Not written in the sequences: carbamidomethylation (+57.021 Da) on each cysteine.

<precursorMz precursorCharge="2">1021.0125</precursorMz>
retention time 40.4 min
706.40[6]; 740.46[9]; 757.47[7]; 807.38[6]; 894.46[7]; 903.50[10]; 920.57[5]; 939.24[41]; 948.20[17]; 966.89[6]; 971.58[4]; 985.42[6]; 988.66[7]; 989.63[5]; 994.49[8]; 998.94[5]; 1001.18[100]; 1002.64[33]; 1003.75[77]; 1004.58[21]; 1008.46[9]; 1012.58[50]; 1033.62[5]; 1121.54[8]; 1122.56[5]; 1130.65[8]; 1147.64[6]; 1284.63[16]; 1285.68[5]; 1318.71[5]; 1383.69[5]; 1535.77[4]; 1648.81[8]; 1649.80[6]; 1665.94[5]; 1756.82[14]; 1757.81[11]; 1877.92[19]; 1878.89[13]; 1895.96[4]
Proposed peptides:
1. QRPIYVYLNSTGCINDK (very high)
Modifications: only the fixed ones | Elemental formula: C89H141N25O28S | Precursor error: +0.3 ppm | Source protein: ATP-dependent Clp protease proteolytic subunit (CHLRE_14g619100v5, A0A2K3CXW8) | Residues: 232-248 | Protein's organism: Chlamydomonas reinhardtii
Peaks accounted for: 1877.92 is b16-NH3; 948.20 is b16++ or y16-H2O++; 1284.63 is y11; 1756.82 is y15; 1878.89 is b16-NH3 M+1; 1757.81 is y15 M+1; 903.50 is b7-NH3; 1008.46 is y9; 740.46 is b6-NH3; 1121.54 is y10; 1648.81 is b14-NH3; 1130.65 is b9-NH3; 894.46 is y8; 757.47 is b6; 1649.80 is b14-NH3 M+1; 1147.64 is b9; 706.40 is y6; 807.38 is y7; 1665.94 is b14; 920.57 is b7; 1285.68 is y11 M+1; 1122.56 is y10 M+1; 1318.71 is b11-NH3; 1383.69 is y12; 1033.62 is b8; 1895.96 is y16-NH3; 1535.77 is b13-NH3

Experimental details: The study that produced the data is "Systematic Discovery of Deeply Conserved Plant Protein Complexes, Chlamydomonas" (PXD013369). The specimen is from Chlamydomonas reinhardtii. Sample conditions: run type: fraction series; material: whole cells; fraction: 50. The protease used was trypsin. The peptide ions were fragmented by CID. Fragment m/z values are accurate only to about 0.5.